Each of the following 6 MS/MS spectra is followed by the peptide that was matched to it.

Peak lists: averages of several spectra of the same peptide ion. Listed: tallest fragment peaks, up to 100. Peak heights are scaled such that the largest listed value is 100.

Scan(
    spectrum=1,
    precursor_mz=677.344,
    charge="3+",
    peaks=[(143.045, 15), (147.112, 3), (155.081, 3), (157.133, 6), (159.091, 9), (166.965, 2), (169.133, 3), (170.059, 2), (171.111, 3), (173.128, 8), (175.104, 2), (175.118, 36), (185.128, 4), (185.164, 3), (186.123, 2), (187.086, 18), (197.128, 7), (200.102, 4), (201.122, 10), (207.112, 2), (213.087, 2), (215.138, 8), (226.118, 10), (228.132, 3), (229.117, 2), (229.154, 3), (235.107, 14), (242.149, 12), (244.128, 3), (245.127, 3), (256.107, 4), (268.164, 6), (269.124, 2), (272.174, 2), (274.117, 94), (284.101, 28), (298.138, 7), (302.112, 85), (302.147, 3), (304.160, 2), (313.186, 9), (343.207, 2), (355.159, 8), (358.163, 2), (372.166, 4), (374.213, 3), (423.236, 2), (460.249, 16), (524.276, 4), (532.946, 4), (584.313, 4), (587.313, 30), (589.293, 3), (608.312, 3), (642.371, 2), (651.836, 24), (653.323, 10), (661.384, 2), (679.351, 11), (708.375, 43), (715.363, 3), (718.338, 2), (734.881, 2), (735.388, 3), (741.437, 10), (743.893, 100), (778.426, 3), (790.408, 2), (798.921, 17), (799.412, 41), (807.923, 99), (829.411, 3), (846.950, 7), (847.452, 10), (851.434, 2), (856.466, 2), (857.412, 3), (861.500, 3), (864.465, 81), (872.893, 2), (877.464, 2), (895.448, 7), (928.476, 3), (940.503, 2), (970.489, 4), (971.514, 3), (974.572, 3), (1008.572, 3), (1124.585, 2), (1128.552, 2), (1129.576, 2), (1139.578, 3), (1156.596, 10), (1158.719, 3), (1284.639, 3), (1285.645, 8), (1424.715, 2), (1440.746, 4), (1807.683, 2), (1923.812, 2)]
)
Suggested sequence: DWLQ[+0.9840]AIESVIREEGVER
Match probability: 99%
Modifications: deamidation on Q4
Monoisotopic mass: 2029.0116 Da
Fragment assignments: y13^2 (743.893), a2 (274.117), b2 (302.112), y12^2 (708.375), y14-H2O^2 (799.412), y1 (175.118), y10^2 (587.313), b2-H2O (284.101), y11^2 (651.836), y4 (460.249), b10 (1156.596), internal VE-CO (201.122), W immonium (159.091), y11-NH3 (1285.645), internal AI-CO (157.133), internal AI (185.128), y8-NH3 (970.489), y5 (589.293), y11-H2O (1284.639), y13-NH3^2 (735.388), internal VE (229.117), b12-NH3 (1424.715), y13-H2O^2 (734.881), y6 (718.338), y2 (304.160)

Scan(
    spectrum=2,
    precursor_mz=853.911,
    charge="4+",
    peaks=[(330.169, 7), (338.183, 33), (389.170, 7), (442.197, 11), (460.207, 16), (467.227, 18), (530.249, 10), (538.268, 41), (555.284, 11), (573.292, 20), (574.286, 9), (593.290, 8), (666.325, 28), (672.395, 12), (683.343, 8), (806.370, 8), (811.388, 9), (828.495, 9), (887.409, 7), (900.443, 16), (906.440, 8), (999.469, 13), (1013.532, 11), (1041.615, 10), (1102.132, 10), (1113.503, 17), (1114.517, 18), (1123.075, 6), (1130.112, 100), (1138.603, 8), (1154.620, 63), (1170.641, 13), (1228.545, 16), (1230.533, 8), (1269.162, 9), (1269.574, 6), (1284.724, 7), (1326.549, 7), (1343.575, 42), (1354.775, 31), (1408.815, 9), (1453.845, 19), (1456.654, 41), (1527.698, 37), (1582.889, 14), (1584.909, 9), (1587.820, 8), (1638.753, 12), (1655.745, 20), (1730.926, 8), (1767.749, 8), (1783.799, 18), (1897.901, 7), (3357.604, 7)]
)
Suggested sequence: M[+15.9949]AQQQGVAVKTSAEALQQAIDDNFWQAEYR
Match probability: 90%
Modifications: oxidation on M1
Monoisotopic mass: 3411.6154 Da
Fragment assignments: y10 (1343.575), y4 (538.268), y11 (1456.654), y12 (1527.698), y2 (338.183), y5 (666.325), y13 (1655.745), y14 (1783.799), y8 isotope (1114.517), y3 (467.227), y8 (1113.503), y9 (1228.545), y7 (999.469), y13-NH3 (1638.753), y10-NH3 (1326.549), internal TSAE (389.170)

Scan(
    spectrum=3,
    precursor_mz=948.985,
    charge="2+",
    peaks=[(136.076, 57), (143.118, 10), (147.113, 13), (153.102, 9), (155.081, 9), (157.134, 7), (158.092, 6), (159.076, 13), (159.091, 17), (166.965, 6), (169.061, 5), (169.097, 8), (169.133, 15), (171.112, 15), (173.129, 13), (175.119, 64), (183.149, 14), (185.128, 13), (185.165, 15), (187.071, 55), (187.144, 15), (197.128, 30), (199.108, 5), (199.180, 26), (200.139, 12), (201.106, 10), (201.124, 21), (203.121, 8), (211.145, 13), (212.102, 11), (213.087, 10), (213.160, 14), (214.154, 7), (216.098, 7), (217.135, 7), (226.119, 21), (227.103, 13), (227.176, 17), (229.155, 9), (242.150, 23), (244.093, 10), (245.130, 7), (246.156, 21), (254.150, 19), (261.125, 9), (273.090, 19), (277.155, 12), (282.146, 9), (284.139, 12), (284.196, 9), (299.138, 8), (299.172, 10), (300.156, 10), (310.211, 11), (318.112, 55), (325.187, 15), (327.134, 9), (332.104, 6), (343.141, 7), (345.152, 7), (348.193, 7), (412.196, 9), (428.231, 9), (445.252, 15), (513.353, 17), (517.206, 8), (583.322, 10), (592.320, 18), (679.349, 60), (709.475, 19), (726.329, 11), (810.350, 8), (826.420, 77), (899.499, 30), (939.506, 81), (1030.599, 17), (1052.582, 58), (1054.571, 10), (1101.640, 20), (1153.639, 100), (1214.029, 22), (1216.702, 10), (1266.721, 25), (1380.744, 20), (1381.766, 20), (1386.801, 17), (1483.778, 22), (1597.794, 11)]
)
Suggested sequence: EGINCNLTLLFSFAQAR
Match probability: 99%
Modifications: none
Monoisotopic mass: 1895.9564 Da
Fragment assignments: y10 (1153.639), y8 (939.506), y7 (826.420), y1 (175.119), y6 (679.349), y9 (1052.582), b2 (187.071), internal LL-CO (199.180), y11 (1266.721), y13 (1483.778), y2 (246.156), y12 isotope (1381.766), y12 (1380.744), y5 (592.320), internal LL (227.176), y4 (445.252), internal GI (171.112), a2 (159.076), b7-H2O (726.329), y14 (1597.794), b3 (300.156), internal GI-CO (143.118), y4-NH3 (428.231), b3-H2O (282.146), b5 (517.206), internal LFS (348.193), internal NCN (332.104), y1-NH3 (158.092), b2-H2O (169.061)

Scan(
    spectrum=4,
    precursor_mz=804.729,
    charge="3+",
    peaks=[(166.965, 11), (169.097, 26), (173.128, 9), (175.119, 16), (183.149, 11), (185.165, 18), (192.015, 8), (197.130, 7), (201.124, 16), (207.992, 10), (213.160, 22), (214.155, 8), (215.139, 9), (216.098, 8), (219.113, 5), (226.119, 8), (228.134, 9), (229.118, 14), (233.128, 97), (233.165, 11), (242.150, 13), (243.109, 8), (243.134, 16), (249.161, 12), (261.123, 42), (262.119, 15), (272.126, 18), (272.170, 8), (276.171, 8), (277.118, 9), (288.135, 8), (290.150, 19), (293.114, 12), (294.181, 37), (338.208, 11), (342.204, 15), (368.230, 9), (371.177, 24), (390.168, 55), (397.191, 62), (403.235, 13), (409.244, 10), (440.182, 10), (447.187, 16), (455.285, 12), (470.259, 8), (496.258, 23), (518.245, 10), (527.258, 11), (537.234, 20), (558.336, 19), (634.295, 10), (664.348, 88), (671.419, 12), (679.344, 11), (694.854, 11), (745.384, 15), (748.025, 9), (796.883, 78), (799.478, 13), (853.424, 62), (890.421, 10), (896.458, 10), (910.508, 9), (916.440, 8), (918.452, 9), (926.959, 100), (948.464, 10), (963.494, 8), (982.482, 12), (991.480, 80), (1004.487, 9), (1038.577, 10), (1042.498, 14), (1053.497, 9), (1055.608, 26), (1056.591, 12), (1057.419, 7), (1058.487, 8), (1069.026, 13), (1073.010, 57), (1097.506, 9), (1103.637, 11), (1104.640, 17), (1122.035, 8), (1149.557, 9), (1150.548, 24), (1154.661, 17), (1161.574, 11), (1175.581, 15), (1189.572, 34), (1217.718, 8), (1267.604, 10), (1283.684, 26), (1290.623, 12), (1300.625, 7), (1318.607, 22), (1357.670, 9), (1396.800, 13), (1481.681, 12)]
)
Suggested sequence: LGPYEFICTGRPDEGIPAVCFK
Match probability: 99%
Modifications: none
Monoisotopic mass: 2411.1654 Da
Fragment assignments: y17^2 (926.959), y6 (664.348), y18^2 (991.480), y15^2 (796.883), y16^2 (853.424), y3 (397.191), y19^2 (1073.010), internal PYE (390.168), y2 (294.181), internal PAVC (371.177), y4 (496.258), internal PYEF (537.234), internal GPYE (447.187), y14^2 (745.384), y11 (1175.581), y18-H2O^2 (982.482), y13^2 (694.854), internal YEF (440.182), internal PAVCF (518.245), y17-NH3^2 (918.452), y20^3 (748.025), y9 (963.494), y2-H2O (276.171)

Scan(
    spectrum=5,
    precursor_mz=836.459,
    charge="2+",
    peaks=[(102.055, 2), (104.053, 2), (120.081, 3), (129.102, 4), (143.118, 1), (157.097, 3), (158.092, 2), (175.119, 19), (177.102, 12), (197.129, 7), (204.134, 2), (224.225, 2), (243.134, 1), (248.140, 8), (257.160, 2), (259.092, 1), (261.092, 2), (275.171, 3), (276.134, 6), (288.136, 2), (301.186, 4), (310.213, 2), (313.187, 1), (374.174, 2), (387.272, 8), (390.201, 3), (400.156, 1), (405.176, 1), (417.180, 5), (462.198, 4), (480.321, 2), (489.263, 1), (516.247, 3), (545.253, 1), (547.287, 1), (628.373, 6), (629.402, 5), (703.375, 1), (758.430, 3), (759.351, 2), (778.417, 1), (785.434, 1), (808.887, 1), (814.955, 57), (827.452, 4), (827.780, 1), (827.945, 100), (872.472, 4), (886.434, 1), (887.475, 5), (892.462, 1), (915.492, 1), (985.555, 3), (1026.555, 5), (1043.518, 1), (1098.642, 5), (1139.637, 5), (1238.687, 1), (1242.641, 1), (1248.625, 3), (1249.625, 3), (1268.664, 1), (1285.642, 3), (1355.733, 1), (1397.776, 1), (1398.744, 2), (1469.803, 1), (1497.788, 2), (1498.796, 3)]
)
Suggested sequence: [+43.0058]-LMEVIREELELVR
Match probability: 99%
Modifications: carbamylation on the N-terminus
Monoisotopic mass: 1670.9025 Da
Fragment assignments: parent-NH3^2 (827.945), y1 (175.119), y3 (387.272), y10^2 (628.373), b3 (417.180), y7 (887.475), y9-NH3 (1139.637), y8-NH3 (1026.555), y5 (629.402), parent-H2O^2 (827.452), a1 (129.102), b10 (1285.642), b4 (516.247), b1 (157.097), y12-NH3 (1498.796), y6 (758.430), y2-NH3 (257.160), b12 (1497.788), b11 (1398.744), b2 (288.136), E immonium (102.055), M immonium (104.053), y1-NH3 (158.092), internal ME (261.092), internal EE (259.092), b8 (1043.518), b6 (785.434), internal EL (243.134), a12 (1469.803)

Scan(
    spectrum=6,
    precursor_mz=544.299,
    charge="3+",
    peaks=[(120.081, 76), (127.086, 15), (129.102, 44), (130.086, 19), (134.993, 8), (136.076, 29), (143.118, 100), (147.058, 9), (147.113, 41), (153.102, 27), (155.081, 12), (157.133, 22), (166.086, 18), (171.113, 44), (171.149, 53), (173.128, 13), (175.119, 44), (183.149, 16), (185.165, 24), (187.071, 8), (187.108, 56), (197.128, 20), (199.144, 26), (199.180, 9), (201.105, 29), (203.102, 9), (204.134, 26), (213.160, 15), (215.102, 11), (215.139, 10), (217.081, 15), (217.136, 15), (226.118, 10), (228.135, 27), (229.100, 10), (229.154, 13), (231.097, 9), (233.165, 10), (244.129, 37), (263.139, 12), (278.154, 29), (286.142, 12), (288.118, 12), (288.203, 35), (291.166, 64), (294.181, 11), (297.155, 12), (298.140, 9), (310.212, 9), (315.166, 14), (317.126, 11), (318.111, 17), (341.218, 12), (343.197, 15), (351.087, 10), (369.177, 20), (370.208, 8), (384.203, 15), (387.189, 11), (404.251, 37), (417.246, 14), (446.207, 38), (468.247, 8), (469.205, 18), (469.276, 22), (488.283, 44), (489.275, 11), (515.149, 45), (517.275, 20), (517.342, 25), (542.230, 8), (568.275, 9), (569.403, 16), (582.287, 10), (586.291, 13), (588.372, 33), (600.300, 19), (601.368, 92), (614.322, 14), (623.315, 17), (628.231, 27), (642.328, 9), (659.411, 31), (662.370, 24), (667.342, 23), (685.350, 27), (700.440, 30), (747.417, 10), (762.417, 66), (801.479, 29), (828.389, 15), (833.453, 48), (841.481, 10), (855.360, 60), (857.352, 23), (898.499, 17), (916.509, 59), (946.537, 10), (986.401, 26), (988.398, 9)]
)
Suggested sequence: VVTEGAGALACAALLSGK
Match probability: 99%
Modifications: none
Monoisotopic mass: 1629.8760 Da
Fragment assignments: y8 (762.417), y3 (291.166), y2-NH3 (187.108), a2 (171.149), y9 (833.453), y1-H2O (129.102), y1 (147.113), y4 (404.251), y6 (588.372), y7 (659.411), b8 (685.350), b2 (199.144), y2 (204.134), b8-H2O (667.342), y1-NH3 (130.086), internal TEG (288.118), internal VTEG (387.189), internal ACAA (317.126), y10 (946.537), b5-H2O (468.247)

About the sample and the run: The specimen is from Escherichia coli. Fragmentation mode: HCD.